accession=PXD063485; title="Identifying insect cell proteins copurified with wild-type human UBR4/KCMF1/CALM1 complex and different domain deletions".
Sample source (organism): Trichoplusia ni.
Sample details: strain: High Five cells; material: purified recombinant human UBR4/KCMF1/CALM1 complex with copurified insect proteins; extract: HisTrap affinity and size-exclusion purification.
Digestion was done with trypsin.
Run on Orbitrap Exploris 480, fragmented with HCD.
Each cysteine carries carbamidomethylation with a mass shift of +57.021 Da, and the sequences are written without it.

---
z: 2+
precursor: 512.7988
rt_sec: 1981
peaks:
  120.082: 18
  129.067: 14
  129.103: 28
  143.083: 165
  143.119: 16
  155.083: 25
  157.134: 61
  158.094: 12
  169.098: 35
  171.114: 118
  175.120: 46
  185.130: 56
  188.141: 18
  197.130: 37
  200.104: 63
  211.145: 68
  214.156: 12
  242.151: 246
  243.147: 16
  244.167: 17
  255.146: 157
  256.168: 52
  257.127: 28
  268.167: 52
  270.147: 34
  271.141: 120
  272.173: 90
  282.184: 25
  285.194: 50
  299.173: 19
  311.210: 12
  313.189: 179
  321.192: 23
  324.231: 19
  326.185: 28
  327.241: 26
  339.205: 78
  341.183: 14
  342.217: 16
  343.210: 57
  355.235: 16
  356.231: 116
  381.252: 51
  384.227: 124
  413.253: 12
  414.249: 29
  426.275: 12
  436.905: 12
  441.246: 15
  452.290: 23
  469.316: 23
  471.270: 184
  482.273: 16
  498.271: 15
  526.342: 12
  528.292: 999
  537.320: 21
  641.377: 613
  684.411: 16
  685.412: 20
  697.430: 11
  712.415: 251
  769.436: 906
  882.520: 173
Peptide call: AALGALGGAAPR
Confidence: 99%
Formula: C44H77N15O13 | Theoretical neutral mass: 1023.5825 Da | Intensity explained: 85% | Cleavages seen: 10 of 11 | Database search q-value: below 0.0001
Fragment annotation:
y1	175.120
y2	272.173
y3	343.210
y4	414.249
y5	471.270
y6	528.292
y7	641.377
y7^2+	321.192
y8	712.415
y9	769.436
y10	882.520
b2	143.083
b3	256.168
b4	313.189
b5	384.227
y1-NH3	158.094
y2-NH3	255.146
y3-NH3	326.185
a4	285.194
a5	356.231
GA internal	129.067
LG-CO internal	143.119
AL-CO internal	157.134
AP internal	169.098
LG internal	171.114
AL internal	185.130
GAA internal	200.104
ALG internal	242.151
GGAA internal	257.127
GALG internal	299.173
LGAL internal	355.235